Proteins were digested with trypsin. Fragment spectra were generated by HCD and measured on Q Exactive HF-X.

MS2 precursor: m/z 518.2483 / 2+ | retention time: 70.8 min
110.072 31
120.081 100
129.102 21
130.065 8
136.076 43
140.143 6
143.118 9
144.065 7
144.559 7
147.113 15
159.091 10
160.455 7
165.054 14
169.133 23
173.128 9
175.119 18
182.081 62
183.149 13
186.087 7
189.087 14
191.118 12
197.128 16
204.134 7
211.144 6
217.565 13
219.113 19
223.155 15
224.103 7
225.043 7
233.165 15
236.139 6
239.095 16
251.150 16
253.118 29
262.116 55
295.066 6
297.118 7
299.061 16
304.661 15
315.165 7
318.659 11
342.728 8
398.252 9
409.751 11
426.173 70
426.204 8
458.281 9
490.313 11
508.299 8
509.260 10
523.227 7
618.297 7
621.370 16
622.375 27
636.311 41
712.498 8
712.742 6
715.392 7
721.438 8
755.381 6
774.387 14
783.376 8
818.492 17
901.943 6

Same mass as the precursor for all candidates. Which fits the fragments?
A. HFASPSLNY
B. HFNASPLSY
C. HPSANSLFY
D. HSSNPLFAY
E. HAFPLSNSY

Best fit: D

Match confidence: near certain
What each peak is:
imm. H 110.072
imm. F 120.081
imm. Y 136.076
y1 182.081
int PL-CO 183.149
int FA-CO 191.118
int PL 211.144
int FA 219.113
y2 253.118
b5++ 262.116
b6++ 318.659
b4 426.173
b5 523.227
b6-H2O 618.297
b6 636.311
a7 755.381
b7 783.376